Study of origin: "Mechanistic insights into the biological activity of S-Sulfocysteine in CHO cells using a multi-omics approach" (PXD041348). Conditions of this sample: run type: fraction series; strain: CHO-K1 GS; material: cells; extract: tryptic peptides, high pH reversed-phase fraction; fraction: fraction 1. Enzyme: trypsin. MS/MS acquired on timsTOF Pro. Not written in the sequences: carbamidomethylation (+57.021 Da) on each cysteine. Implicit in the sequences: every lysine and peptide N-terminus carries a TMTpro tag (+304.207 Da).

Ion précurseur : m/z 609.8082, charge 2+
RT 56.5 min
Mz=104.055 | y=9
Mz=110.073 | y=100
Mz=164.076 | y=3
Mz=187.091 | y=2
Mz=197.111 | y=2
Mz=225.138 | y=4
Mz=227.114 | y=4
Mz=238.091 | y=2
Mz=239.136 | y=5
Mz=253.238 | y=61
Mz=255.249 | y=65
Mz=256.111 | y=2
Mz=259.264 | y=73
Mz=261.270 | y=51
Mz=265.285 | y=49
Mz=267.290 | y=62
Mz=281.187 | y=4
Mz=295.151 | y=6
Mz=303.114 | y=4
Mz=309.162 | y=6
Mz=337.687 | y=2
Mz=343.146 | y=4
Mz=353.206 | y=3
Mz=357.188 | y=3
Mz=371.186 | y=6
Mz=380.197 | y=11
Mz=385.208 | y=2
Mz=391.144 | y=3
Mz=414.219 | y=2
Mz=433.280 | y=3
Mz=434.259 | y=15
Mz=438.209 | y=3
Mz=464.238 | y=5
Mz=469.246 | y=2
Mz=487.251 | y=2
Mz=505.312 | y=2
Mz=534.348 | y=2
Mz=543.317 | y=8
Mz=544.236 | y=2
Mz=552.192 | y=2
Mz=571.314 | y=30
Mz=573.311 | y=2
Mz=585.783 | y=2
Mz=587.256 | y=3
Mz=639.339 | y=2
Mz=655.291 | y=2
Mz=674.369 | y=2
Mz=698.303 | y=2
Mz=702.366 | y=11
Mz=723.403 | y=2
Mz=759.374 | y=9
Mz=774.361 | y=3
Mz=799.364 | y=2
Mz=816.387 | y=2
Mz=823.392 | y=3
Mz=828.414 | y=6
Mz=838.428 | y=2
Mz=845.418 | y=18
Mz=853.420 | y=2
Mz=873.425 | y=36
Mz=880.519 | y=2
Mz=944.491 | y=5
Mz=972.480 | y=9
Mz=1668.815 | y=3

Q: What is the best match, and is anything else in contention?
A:
#1 EHMGNVVE (0.90)

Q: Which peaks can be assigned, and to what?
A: 104.06 imm. M, 110.07 imm. H, 303.11 int MGN, 371.19 b4-H2O++, 380.20 b4++, 434.26 b1+, 543.32 a2+, 571.31 b2+, 674.37 a3+, 702.37 b3+, 759.37 b4+, 873.43 b5+, 972.48 b6+

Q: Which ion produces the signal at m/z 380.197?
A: The ion at m/z 380.197 is b4++, corresponding to the first 4 residues (EHMG), charge 2+.